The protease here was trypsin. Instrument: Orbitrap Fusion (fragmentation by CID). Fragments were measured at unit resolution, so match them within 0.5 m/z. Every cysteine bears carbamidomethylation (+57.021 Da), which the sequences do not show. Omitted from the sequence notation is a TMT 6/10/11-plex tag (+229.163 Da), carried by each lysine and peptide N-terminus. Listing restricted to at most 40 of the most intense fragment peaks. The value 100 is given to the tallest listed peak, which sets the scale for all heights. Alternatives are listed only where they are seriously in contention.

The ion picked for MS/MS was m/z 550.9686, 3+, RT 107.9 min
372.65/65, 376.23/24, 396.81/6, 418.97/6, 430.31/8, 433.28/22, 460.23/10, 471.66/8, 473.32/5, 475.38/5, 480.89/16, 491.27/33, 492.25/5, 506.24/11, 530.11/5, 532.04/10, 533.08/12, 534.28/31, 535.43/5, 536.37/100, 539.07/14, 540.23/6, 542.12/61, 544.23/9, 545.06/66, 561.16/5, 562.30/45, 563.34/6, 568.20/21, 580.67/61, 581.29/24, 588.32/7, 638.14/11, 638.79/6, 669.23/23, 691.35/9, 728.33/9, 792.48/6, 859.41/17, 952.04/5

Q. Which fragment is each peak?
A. 376.23 [y1 +K]; 491.27 [y2 +D]; 562.30 [y3 +A]; 691.35 [y4 +E]; 792.48 [y5 +T]; 396.81 [y5²⁺]; 544.23 [b3 +AWG]; 728.33 [b5 +AI]; 859.41 [b6 +M]; 430.31 [b6²⁺]; 480.89 [b7²⁺ +T]; 580.67 [b9²⁺ +EA]; 638.14 [b10²⁺ +D]; 473.32 [y2-H2O]; 471.66 [b7-H2O²⁺]; 536.37 [b8-H2O²⁺]; 492.25 [y2 13C]; 563.34 [y3 13C]

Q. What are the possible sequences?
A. AWGAIMTEADK (prob. 99%)

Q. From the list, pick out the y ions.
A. y1, y2, y3, y4 and y5.